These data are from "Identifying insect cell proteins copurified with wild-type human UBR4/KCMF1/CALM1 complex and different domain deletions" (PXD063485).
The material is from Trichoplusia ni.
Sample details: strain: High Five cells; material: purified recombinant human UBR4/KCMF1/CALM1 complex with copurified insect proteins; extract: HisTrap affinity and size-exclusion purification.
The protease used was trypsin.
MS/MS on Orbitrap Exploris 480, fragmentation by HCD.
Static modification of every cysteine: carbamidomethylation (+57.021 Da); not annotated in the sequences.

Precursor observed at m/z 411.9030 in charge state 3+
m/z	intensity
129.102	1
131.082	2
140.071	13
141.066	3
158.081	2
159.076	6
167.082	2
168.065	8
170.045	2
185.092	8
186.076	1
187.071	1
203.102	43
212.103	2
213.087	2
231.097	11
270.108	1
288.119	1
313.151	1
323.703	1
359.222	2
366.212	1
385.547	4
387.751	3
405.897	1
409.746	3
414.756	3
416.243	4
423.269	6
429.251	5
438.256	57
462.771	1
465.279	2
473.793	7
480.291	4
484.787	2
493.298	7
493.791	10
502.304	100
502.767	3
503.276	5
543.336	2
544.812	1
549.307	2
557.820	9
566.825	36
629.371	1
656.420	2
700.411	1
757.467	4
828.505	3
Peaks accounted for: 387.751 -> y6++; 423.269 -> y7++; 473.793 -> y8++; 502.304 -> y9++; 566.825 -> y10++; 231.097 -> b2; 288.119 -> b3; 129.102 -> y1-H2O; 543.336 -> y4-NH3; 656.420 -> y5-NH3; 757.467 -> y6-NH3; 828.505 -> y7-NH3; 414.756 -> y7-NH3++; 465.279 -> y8-NH3++; 493.298 -> y9-H2O++; 493.791 -> y9-NH3++; 557.820 -> y10-H2O++; 213.087 -> b2-H2O; 270.108 -> b3-H2O; 203.102 -> a2; 405.897 -> prec-H2O+++; 131.082 -> GT-CO internal; 141.066 -> GT-H2O internal; 159.076 -> GT internal; 187.071 -> EG internal
Possible sequences:
#1 TEGTATIRTRK 99%
Modified residues: none | Elemental formula: C50H92N18O18 | Mass error: +2.8 ppm | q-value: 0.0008 | From protein: 40S ribosomal protein S24 (LOC113494829, A0A7E5VLP1) | Protein positions: 2-12 | Species: Trichoplusia ni | Precursor neutral mass: 1232.687 Da